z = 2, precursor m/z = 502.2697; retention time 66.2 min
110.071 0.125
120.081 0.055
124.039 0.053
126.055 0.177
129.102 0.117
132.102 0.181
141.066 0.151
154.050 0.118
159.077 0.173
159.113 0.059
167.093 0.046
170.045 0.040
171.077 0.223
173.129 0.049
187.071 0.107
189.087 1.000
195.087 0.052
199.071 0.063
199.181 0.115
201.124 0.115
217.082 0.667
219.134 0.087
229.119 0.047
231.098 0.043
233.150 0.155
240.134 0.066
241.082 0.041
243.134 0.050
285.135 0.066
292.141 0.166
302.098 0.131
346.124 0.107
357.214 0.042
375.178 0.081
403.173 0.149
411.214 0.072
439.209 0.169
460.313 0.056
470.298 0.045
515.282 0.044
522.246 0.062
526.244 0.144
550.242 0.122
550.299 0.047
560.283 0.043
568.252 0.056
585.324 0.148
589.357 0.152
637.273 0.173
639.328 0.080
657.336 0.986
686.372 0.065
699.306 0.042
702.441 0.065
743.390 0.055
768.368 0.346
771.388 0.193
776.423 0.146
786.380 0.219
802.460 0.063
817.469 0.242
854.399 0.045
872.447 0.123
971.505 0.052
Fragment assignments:
y7	817.47
b7	771.39
y1	132.10
a2	159.08
y2	233.15
y5	589.36
b3	302.10
b2	187.07
y6	702.44
y4	460.31
a7	743.39
Proposed peptide: GEDLEKVTL
Estimated probability: 0.99
Lower-ranked matches: n/a
Modifications: none
Molecular formula: C43H74N10O17
Calculated monoisotopic mass: 1002.5233 Da
Share of listed intensity explained: 17%
Bond coverage: 6 of 8
Protein's organism: Homo sapiens
Measured neutral mass: 1002.525 Da
Order not shown by the fragments: G1-E2, K6-V7
Probably mixed in: SEEPGHFSL (2+), giving b2 217.08, y2 219.13, b3 346.12, y5 560.28, y6 657.34, y7 786.38

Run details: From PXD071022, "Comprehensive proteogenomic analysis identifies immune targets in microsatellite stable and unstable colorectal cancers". In terms of species, the sample is from Homo sapiens. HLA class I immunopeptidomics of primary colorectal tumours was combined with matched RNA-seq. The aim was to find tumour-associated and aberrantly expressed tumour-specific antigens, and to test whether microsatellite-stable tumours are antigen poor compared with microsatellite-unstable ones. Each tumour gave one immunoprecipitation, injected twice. Enzyme: none (no digestion step). Instrument = Orbitrap Ascend.